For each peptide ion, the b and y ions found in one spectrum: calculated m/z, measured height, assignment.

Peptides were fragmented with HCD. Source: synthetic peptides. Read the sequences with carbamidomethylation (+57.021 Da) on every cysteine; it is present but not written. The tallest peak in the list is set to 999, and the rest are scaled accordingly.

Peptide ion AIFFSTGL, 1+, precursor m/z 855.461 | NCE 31
<peaks>
671.340 = 40 <y6>,
566.297 = 30 <b5>,
524.271 = 80 <y5>,
479.265 = 110 <b4>,
377.203 = 100 <y4>,
332.197 = 999 <b3>,
290.171 = 160 <y3>,
189.123 = 100 <y2>,
185.128 = 420 <b2>
</peaks>

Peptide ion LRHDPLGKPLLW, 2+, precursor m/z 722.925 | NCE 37
<peaks>
1014.584 = 10 <b9>,
917.532 = 210 <b8>,
789.437 = 160 <b7>,
732.415 = 110 <b6>,
619.331 = 30 <b5>,
564.338 = 20 <b10^2>,
528.318 = 50 <y4>,
522.278 = 999 <b4>,
507.796 = 80 <b9^2>,
459.269 = 40 <b8^2>,
407.251 = 50 <b3>,
395.222 = 20 <b7^2>,
318.181 = 170 <y2>,
270.192 = 130 <b2>,
205.097 = 220 <y1>
</peaks>

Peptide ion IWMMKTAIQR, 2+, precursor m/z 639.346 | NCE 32
<peaks>
1164.602 = 90 <y9>,
978.522 = 999 <y8>,
847.482 = 749 <y7>,
716.441 = 539 <y6>,
588.346 = 569 <y5>,
582.804 = 889 <y9^2>,
489.765 = 549 <y8^2>,
487.299 = 230 <y4>,
431.211 = 310 <b3>,
424.245 = 100 <y7^2>,
396.201 = 100 <b6^2>,
303.178 = 120 <y2>,
300.171 = 989 <b2>,
175.119 = 559 <y1>
</peaks>

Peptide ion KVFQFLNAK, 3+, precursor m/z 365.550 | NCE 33
<peaks>
650.366 = 44 <b5>,
592.345 = 244 <y5>,
503.298 = 89 <b4>,
445.277 = 755 <y4>,
375.239 = 333 <b3>,
332.193 = 999 <y3>,
228.171 = 200 <b2>,
218.150 = 800 <y2>,
147.113 = 955 <y1>
</peaks>